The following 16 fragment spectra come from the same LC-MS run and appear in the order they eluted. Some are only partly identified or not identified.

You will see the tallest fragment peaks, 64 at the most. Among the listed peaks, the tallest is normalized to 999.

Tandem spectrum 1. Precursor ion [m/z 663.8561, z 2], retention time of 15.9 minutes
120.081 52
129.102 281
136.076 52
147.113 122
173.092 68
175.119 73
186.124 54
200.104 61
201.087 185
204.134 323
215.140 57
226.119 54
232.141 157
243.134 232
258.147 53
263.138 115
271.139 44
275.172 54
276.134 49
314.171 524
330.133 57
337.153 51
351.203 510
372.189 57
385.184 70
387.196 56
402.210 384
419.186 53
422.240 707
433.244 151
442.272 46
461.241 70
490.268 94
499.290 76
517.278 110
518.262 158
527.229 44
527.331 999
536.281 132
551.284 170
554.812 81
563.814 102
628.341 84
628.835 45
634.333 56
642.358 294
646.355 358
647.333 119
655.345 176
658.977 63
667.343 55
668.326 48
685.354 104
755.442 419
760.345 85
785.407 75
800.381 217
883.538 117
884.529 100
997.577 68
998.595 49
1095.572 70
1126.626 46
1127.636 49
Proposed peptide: AEENKLDPVVGR
How sure: firm
Species: Cellulophaga lytica
Assignments: 173.092 [a2], 175.119 [y1], 201.087 [b2], 232.141 [y2], 330.133 [b3], 372.189 [int(ENK)], 442.272 [y8++], 499.290 [y9++], 527.331 [y5], 554.812 [y10-H2O++], 563.814 [y10++], 628.341 [y11++], 642.358 [y6], 655.345 [p-NH3++], 667.343 [b6-H2O], 668.326 [b6-NH3], 685.354 [b6], 755.442 [y7], 800.381 [b7], 883.538 [y8], 997.577 [y9], 1095.572 [b10], 1126.626 [y10], 1127.636 [y10 iso1]

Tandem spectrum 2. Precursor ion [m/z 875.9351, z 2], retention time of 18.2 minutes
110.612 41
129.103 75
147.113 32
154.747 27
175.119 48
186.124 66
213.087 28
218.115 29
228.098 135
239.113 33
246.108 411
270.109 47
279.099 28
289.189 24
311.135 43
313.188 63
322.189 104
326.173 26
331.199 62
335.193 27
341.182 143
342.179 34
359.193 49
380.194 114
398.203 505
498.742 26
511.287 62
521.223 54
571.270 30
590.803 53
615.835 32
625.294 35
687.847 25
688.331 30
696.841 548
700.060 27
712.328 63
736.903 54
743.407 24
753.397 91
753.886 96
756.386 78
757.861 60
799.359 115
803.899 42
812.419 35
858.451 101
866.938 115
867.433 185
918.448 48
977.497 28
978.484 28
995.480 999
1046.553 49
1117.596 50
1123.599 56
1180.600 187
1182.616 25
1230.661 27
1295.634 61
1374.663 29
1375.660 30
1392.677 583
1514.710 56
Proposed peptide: SGTLPDGKPVSSSSEFR
How sure: firm
Species: Cellulophaga lytica
Assignments: 175.119 [y1], 186.124 [int(GK)], 213.087 [int(PD)], 218.115 [a3], 228.098 [b3-H2O], 246.108 [b3], 270.109 [int(PDG)], 322.189 [y2], 326.173 [int(LPD)], 331.199 [a4], 341.182 [b4-H2O], 359.193 [b4], 398.203 [int(PDGK)], 571.270 [b6], 590.803 [y11++], 625.294 [y5], 688.331 [y13-NH3++], 696.841 [y13++], 712.328 [y6], 756.386 [b8], 799.359 [y7], 803.899 [y15++], 866.938 [p-H2O++], 867.433 [p-H2O++ iso1], 995.480 [y9], 1180.600 [y11], 1295.634 [y12], 1374.663 [y13-H2O], 1375.660 [y13-NH3], 1392.677 [y13]

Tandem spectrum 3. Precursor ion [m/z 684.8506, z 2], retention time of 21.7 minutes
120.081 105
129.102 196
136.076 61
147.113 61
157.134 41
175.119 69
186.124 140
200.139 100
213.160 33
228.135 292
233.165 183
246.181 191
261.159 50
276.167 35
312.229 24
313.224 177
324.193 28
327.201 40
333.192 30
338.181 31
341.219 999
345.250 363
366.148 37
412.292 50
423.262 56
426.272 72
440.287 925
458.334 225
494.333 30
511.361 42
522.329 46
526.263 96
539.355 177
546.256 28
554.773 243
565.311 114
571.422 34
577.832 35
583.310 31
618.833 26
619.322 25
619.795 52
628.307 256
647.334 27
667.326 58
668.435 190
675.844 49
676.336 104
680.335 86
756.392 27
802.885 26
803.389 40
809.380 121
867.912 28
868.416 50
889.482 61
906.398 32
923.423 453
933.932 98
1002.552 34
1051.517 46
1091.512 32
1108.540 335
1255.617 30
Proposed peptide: MAYLNKELETR selected as M+1
How sure: fair
Assignments: 136.076 [immonium Y], 175.119 [y1], 276.167 [y2], 366.148 [b3], 583.310 [y9++], 618.833 [y10++], 647.334 [y5], 675.844 [p-NH3++], 889.482 [y7], 1002.552 [y8]

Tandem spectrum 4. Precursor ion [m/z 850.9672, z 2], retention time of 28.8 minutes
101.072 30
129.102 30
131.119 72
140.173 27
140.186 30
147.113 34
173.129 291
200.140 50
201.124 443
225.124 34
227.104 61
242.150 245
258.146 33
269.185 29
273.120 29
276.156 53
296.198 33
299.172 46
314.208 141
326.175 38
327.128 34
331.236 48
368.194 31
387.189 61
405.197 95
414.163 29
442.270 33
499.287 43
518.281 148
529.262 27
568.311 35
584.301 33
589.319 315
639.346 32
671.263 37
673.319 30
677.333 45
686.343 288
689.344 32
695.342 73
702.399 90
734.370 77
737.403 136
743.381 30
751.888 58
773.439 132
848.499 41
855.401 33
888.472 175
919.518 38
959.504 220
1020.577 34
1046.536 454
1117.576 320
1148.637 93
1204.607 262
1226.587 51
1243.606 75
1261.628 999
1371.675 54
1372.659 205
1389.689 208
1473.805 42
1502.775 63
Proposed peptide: NLPEVGATAPDFKLTK
How sure: fair
Assignments: 129.102 [y1-H2O], 147.113 [y1], 200.140 [a2], 737.403 [y14++], 848.499 [y7], 919.518 [y8], 1020.577 [y9], 1148.637 [y11], 1473.805 [y14]

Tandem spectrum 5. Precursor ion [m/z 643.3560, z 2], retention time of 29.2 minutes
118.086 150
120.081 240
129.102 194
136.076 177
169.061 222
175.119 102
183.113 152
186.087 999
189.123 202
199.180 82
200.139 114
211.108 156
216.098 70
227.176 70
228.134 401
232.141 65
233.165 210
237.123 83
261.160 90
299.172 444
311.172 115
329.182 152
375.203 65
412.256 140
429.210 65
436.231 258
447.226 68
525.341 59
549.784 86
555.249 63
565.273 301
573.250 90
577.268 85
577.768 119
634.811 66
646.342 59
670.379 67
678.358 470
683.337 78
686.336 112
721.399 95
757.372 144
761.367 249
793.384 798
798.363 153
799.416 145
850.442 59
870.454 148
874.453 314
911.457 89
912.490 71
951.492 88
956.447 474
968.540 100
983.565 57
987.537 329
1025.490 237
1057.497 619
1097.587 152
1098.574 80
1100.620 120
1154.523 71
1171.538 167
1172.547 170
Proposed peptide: GQILIDKAEEAV
How sure: firm
Species: Cellulophaga lytica
Assignments: 118.086 [y1], 169.061 [b2-NH3], 186.087 [b2], 189.123 [y2], 299.172 [b3], 311.172 [int(KAE-H2O)], 329.182 [int(KAE)], 412.256 [b4], 525.341 [b5], 646.342 [y6], 761.367 [y7], 874.453 [y8], 968.540 [b9], 987.537 [y9], 1097.587 [b10], 1100.620 [y10]

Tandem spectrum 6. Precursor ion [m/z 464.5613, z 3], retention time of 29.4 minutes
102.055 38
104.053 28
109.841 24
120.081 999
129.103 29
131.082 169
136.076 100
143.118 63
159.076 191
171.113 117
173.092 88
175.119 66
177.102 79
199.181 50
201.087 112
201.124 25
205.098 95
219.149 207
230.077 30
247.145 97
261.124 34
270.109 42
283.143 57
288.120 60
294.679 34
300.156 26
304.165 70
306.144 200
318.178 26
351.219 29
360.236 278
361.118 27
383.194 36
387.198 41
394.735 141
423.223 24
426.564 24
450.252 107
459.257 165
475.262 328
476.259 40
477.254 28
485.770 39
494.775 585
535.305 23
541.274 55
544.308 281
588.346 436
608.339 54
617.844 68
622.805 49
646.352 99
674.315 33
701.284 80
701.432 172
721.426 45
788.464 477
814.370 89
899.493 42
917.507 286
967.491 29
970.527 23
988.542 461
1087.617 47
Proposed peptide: FYNDMLGKFEK
How sure: fair
Assignments: 102.055 [immonium E], 104.053 [immonium M], 120.081 [immonium F], 129.103 [y1-H2O], 136.076 [immonium Y], 283.143 [a2], 423.223 [y3], 541.274 [y9++], 608.339 [y5], 622.805 [y10++], 721.426 [y6], 967.491 [y8]

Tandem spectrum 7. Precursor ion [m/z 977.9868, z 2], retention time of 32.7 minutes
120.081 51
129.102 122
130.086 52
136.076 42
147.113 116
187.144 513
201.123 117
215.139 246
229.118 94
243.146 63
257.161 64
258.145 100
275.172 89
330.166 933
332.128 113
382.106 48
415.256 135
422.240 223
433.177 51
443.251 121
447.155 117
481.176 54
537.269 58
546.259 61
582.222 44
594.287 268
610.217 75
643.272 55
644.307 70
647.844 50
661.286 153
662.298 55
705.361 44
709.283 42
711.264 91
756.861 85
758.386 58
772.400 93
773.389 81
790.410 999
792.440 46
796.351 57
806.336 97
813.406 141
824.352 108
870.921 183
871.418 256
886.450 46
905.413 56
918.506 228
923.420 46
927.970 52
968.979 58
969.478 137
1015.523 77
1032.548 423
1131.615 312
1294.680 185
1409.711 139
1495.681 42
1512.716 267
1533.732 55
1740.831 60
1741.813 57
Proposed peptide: TLDICDYVNKPVGDFQK
How sure: good
Species: Cellulophaga lytica
Assignments: 120.081 [immonium F], 129.102 [y1-H2O], 130.086 [y1-NH3], 136.076 [immonium Y], 147.113 [y1], 187.144 [a2], 201.123 [int(LD-CO)], 215.139 [b2], 229.118 [int(LD)], 243.146 [int(NK)], 257.161 [y2-H2O], 258.145 [y2-NH3], 275.172 [y2], 330.166 [b3], 332.128 [int(DIC)], 382.106 [int(CDY)], 415.256 [a4], 422.240 [y3], 443.251 [b4], 447.155 [int(DICD)], 481.176 [int(CDYV)], 537.269 [y4], 546.259 [b5], 594.287 [y5], 643.272 [b6-H2O], 644.307 [int(PVGDFQ)], 647.844 [y11++], 661.286 [b6], 705.361 [y12++], 756.861 [y13++], 772.400 [y7-H2O], 773.389 [y7-NH3], 790.410 [y7], 796.351 [a7], 806.336 [b7-H2O], 813.406 [y14++], 824.352 [b7], 870.921 [y15++], 871.418 [y15++ iso1], 905.413 [b8-H2O], 918.506 [y8], 923.420 [b8], 968.979 [p-H2O++], 969.478 [p-NH3++], 1015.523 [y9-NH3], 1032.548 [y9], 1131.615 [y10], 1294.680 [y11], 1409.711 [y12], 1495.681 [y13-NH3], 1512.716 [y13], 1533.732 [b14], 1740.831 [y15]

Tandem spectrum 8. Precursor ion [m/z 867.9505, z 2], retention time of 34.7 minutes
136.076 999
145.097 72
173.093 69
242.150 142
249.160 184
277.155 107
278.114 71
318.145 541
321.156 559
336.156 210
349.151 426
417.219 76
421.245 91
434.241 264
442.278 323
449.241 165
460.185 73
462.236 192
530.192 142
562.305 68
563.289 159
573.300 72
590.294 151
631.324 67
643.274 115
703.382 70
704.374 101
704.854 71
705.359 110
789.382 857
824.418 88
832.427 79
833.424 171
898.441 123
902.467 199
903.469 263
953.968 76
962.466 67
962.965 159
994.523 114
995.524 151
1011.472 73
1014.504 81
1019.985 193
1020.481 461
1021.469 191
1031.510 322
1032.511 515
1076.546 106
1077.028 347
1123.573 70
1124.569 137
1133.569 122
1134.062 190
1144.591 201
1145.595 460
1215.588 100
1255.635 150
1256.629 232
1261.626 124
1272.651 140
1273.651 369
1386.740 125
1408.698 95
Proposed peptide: AGGYIQIEIPEC[+71.0371]EIK selected as M+1
How sure: good
Species: Cellulophaga lytica
Assignments: 136.076 [immonium Y], 278.114 [int(GGY)], 321.156 [a4], 349.151 [b4], 434.241 [a5], 462.236 [b5], 530.192 [int(PEC[+71.0371]E)], 563.289 [y4], 590.294 [b6], 643.274 [int(PEC[+71.0371]EI)], 703.382 [b7], 789.382 [y6], 832.427 [b8], 833.424 [b8 iso1], 902.467 [y7], 903.469 [y7 iso1], 1031.510 [y8], 1032.511 [y8 iso1], 1144.591 [y9], 1145.595 [y9 iso1], 1255.635 [y10-NH3], 1256.629 [y10-NH3 iso1], 1272.651 [y10], 1273.651 [y10 iso1]

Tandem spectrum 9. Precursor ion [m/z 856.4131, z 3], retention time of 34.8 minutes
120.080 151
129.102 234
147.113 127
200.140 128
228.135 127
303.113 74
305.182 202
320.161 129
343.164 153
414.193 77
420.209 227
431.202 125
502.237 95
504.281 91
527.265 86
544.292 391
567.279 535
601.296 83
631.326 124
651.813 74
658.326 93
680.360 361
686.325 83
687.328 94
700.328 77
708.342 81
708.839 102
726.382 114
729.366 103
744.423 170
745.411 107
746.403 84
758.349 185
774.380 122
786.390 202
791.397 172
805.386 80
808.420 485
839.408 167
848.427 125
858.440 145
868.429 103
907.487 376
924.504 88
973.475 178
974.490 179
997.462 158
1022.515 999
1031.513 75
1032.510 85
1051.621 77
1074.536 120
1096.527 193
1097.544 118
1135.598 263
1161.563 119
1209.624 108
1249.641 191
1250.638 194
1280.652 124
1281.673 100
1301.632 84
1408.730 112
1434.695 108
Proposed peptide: KNGM(ox)ISLN(-nh3)DTSGTNIDVQIFDSAK
How sure: speculative
Runners-up: KN(-nh3)GM(ox)ISLNDTSGTNIDVQIFDSAK [speculative]
Assignments, taking the likeliest candidate: 120.080 [immonium F], 129.102 [y1-H2O], 147.113 [y1], 200.140 [y2-H2O], 228.135 [int(NI)], 305.182 [y3], 343.164 [int(NID)], 420.209 [y4], 567.279 [y5], 680.360 [y6], 791.397 [y7-NH3], 808.420 [y7], 839.408 [b8-H2O], 907.487 [y8], 1022.515 [y9], 1096.527 [b11-CH4SO], 1135.598 [y10], 1249.641 [y11], 1250.638 [y11 iso1]

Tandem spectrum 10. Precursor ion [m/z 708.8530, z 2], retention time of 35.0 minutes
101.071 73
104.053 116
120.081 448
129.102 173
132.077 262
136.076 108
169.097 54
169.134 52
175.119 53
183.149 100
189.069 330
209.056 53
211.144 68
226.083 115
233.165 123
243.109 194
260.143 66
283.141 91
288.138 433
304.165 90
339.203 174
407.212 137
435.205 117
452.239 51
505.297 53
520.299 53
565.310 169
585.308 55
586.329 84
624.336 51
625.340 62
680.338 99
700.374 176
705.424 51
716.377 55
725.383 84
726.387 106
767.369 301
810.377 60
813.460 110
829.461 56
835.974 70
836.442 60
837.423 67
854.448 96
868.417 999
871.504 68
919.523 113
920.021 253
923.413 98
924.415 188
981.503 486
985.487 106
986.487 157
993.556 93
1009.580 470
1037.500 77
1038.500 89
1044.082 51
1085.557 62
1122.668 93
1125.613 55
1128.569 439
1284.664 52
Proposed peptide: MGVFITSDLNYR selected as M+1
How sure: good
Species: Cellulophaga lytica
Assignments: 104.053 [immonium M], 120.081 [immonium F], 136.076 [immonium Y], 175.119 [y1], 189.069 [b2], 260.143 [a3], 288.138 [b3], 304.165 [int(GVF)], 407.212 [a4], 435.205 [b4], 565.310 [y4], 680.338 [y5], 767.369 [y6], 868.417 [y7], 981.503 [y8], 1128.569 [y9], 1284.664 [y11]

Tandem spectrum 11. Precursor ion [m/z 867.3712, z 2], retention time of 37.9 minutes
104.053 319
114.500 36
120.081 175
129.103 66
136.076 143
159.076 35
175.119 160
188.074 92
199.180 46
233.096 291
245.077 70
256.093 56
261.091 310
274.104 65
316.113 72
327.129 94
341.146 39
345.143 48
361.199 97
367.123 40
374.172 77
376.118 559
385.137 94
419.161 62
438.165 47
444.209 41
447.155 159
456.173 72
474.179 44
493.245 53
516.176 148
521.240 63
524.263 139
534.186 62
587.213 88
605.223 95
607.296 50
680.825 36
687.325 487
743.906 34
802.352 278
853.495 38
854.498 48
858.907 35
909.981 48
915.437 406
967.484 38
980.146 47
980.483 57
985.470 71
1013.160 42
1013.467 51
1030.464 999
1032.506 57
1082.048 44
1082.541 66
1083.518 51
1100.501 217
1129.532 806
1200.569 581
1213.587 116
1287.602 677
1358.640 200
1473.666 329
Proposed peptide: MEDASAVDLDYYWR
How sure: good
Species: Cellulophaga lytica
Assignments: 104.053 [immonium M], 136.076 [immonium Y], 159.076 [int(AS)], 175.119 [y1], 233.096 [a2], 245.077 [int(ED)], 256.093 [int(DAS-H2O)], 261.091 [b2], 274.104 [int(DAS)], 316.113 [int(EDA)], 345.143 [int(DASA)], 361.199 [y2], 376.118 [b3], 419.161 [a4], 447.155 [b4], 516.176 [b5-H2O], 524.263 [y3], 534.186 [b5], 587.213 [b6-H2O], 605.223 [b6], 687.325 [y4], 802.352 [y5], 915.437 [y6], 1030.464 [y7], 1129.532 [y8], 1200.569 [y9], 1287.602 [y10], 1358.640 [y11], 1473.666 [y12]

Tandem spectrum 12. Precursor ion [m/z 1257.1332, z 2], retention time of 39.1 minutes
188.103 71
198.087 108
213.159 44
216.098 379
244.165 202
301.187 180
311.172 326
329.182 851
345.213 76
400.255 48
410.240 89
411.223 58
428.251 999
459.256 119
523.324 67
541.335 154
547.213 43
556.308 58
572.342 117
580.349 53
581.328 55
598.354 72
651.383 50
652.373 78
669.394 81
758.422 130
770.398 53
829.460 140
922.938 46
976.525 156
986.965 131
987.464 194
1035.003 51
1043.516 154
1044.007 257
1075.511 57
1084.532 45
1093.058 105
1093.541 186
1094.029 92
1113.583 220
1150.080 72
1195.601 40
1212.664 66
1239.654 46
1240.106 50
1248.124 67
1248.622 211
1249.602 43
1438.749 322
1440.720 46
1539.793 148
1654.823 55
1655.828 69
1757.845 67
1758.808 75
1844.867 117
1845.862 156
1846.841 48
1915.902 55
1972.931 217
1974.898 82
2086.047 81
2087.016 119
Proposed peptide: NTIVIGASCDTPEVHFAWLNTPK
How sure: good
Species: Cellulophaga lytica
Assignments: 188.103 [a2], 198.087 [b2-H2O], 213.159 [int(IV)], 216.098 [b2], 244.165 [y2], 301.187 [a3], 311.172 [b3-H2O], 329.182 [b3], 345.213 [y3], 400.255 [a4], 410.240 [b4-H2O], 411.223 [b4-NH3], 428.251 [b4], 459.256 [y4], 523.324 [b5-H2O], 541.335 [b5], 572.342 [y5], 580.349 [b6-H2O], 581.328 [b6-NH3], 598.354 [b6], 651.383 [b7-H2O], 652.373 [b7-NH3], 669.394 [b7], 758.422 [y6], 770.398 [y13++], 829.460 [y7], 922.938 [y16++], 976.525 [y8], 986.965 [y18++], 987.464 [y18++ iso1], 1035.003 [y19-NH3++], 1043.516 [y19++], 1075.511 [b11], 1084.532 [y20-NH3++], 1113.583 [y9], 1212.664 [y10], 1248.124 [p-H2O++], 1248.622 [p-NH3++], 1438.749 [y12], 1539.793 [y13], 1654.823 [y14], 1655.828 [y14 iso1], 1757.845 [y15], 1844.867 [y16], 1845.862 [y16 iso1], 1915.902 [y17], 1972.931 [y18]

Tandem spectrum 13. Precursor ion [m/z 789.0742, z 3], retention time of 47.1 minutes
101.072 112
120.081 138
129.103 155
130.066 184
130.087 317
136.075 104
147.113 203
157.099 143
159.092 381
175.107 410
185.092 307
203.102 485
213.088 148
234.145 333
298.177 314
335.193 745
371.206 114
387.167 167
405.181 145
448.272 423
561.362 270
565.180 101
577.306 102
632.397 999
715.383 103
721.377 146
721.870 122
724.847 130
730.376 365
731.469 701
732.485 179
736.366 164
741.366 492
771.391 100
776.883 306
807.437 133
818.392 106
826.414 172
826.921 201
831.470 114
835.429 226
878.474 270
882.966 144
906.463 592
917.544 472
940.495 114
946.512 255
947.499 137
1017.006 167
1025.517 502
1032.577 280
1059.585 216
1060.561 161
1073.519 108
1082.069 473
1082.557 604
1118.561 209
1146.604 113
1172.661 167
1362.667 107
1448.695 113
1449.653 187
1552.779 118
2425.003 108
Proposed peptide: unidentified

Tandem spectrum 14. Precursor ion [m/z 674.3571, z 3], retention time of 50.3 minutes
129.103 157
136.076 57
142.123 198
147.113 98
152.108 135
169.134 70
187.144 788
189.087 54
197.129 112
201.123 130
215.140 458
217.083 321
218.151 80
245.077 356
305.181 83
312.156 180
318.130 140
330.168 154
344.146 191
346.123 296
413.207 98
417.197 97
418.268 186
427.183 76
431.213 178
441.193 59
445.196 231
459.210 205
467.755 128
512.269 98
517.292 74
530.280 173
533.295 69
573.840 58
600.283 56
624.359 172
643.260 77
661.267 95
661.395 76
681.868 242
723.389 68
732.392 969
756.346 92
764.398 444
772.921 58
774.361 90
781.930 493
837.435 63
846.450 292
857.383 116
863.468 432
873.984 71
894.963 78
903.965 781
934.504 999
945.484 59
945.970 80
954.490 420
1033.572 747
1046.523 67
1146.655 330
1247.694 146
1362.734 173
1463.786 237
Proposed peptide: LTDEVTDTLVAVCKDLSAK
How sure: good
Species: Cellulophaga lytica
Assignments: 129.103 [y1-H2O], 147.113 [y1], 187.144 [a2], 189.087 [int(TD-CO)], 197.129 [b2-H2O], 201.123 [y2-NH3], 215.140 [b2], 217.083 [int(TD)], 218.151 [y2], 245.077 [int(DE)], 305.181 [y3], 312.156 [b3-H2O], 318.130 [int(TDT)], 330.168 [b3], 344.146 [int(DEV)], 346.123 [int(TDE)], 417.197 [int(VTDT)], 418.268 [y4], 431.213 [a4], 441.193 [b4-H2O], 445.196 [int(TDEV)], 459.210 [b4], 467.755 [y9++], 517.292 [y10++], 533.295 [y5], 573.840 [y11++], 624.359 [y12++], 661.395 [y6], 681.868 [y13++], 723.389 [y14-H2O++], 732.392 [y14++], 756.346 [b7-H2O], 764.398 [y7], 772.921 [y15-H2O++], 774.361 [b7], 781.930 [y15++], 837.435 [y16-H2O++], 846.450 [y16++], 857.383 [b8-H2O], 863.468 [y8], 894.963 [y17-H2O++], 903.965 [y17++], 934.504 [y9], 945.484 [y18-H2O++], 945.970 [y18-NH3++], 954.490 [y18++], 1033.572 [y10], 1146.655 [y11], 1247.694 [y12], 1362.734 [y13], 1463.786 [y14]

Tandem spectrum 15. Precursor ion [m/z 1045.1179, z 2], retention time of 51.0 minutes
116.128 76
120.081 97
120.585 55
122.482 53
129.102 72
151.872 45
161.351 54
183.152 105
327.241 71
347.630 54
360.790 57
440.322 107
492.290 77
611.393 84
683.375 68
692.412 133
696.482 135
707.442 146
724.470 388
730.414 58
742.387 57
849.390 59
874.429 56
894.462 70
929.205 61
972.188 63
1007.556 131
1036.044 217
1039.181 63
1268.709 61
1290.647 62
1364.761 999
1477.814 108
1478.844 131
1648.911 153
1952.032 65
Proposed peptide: KVVLGNLPFLLSDTVGFIR selected as M+1
How sure: good
Species: Cellulophaga lytica
Assignments: 120.081 [immonium F], 327.241 [b3], 440.322 [b4], 492.290 [y4], 611.393 [b6], 692.412 [y6], 696.482 [a7], 707.442 [b7-NH3], 724.470 [b7], 730.414 [y13-H2O++], 894.462 [y8], 1007.556 [y9], 1364.761 [y12], 1477.814 [y13], 1648.911 [y15]

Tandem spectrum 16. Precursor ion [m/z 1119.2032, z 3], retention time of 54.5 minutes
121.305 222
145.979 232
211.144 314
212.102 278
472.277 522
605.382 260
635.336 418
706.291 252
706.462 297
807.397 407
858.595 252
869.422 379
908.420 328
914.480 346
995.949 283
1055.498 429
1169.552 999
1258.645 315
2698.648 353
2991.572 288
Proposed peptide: VEPNVFDLNLSEEMPIMNINFTGDYPVEK selected as M+1
How sure: tentative
Runners-up: VEPN(deam)VFDLNLSEEMPIMNINFTGDYPVEK [speculative]; VEPNVFDLN(deam)LSEEMPIMNINFTGDYPVEK [speculative]
Species: Cellulophaga lytica
Assignments, taking the likeliest candidate: 211.144 [int(PI)], 212.102 [int(PN)], 472.277 [y4], 635.336 [y5], 807.397 [y7], 869.422 [y15++], 908.420 [y8], 914.480 [b8], 1055.498 [y9], 1169.552 [y10]

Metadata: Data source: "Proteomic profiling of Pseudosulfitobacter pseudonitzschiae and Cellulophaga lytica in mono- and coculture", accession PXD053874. Species in the dataset: Cellulophaga lytica and Pseudosulfitobacter pseudonitzschiae. Recorded for this sample: material: cells from agar colonies; medium: RMAR agar (1.2% agar). Digestion protease: trypsin. Instrument = Orbitrap Exploris 480; fragmentation = HCD.